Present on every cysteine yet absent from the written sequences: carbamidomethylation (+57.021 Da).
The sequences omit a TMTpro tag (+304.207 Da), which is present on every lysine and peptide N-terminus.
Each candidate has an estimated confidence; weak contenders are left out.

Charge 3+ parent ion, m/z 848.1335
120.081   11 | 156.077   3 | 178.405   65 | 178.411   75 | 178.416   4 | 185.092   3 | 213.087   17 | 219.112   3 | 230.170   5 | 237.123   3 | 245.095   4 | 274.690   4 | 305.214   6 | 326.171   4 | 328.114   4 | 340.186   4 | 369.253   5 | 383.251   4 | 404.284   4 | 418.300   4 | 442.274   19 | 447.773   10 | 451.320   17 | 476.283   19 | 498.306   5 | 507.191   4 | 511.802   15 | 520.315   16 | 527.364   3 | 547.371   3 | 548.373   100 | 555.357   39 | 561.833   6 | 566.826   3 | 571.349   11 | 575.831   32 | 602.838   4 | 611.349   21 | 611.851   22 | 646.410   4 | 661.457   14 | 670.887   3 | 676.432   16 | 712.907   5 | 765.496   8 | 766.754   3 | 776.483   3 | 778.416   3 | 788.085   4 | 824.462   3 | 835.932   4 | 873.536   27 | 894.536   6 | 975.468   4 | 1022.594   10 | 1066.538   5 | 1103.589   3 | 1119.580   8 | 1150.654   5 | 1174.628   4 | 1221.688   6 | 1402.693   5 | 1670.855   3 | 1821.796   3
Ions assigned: {"y1": 451.320, "y2": 548.373, "y2²⁺": 274.690, "y3": 661.457, "y4": 776.483, "y5": 873.536, "y7": 1103.589, "y8": 1174.628, "b1": 442.274, "b2": 555.357, "b4": 765.496, "b4²⁺": 383.251, "b5": 894.536, "b5²⁺": 447.773, "b6²⁺": 476.283, "b7": 1022.594, "b7²⁺": 511.802, "b8": 1150.654, "b8²⁺": 575.831, "b9": 1221.688, "b9²⁺": 611.349, "b8-H2O²⁺": 566.826, "b9-NH3²⁺": 602.838, "a2": 527.364, "internal-DP-CO": 185.092, "internal-DP": 213.087, "internal-AF": 219.112, "internal-PDI": 326.171, "internal-DDP": 328.114, "internal-PLE": 340.186, "imm. F": 120.081, "tag ion": 305.214, "b9²⁺ 13C": 611.851}
First choice: HLPLEGAQAFADDPDIPK
Probability correct: 99%
Alternative assignments: none in contention
PTMs: only the fixed ones
Monoisotopic mass: 2541.3724 Da
Bond coverage: 15 of 17
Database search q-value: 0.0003
Protein: Uridine diphosphate glucose pyrophosphatase NUDT14 (NUDT14, O95848)
Protein positions: 183-200
Species: Homo sapiens
Observed mass: 2541.379 Da
Order not fixed by the main ion series: P3-L4

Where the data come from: This one is from Homo sapiens. Protease for the digest: trypsin. Instrument: Orbitrap Fusion Lumos (fragmentation by HCD).